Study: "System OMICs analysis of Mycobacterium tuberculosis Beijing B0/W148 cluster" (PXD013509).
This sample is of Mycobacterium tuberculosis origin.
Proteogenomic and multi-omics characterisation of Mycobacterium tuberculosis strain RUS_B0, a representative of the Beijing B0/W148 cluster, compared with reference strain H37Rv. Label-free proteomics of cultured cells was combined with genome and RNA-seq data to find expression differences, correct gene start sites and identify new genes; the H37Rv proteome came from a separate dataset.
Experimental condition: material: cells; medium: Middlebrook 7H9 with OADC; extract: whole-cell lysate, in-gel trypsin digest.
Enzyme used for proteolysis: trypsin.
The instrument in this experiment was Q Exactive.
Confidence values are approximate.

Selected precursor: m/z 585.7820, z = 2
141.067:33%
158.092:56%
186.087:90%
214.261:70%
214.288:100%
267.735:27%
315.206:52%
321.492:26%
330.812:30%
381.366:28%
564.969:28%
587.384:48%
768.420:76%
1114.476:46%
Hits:
  NAGC(+57.02)PLGADPAK (prob. 0.90)
Modifications: carbamidomethylation on C4
Explained intensity: 39%
Cleavages seen: 3 of 11
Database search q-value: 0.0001
Taxon: Mycobacterium tuberculosis
Observed mass: 1169.549 Da
Residues the ladder does not order: N1-A2, G3-C4, P5-D9, P10-K12
Annotation: 315.21 y3 | 768.42 y8 | 186.09 b2 | 158.09 a2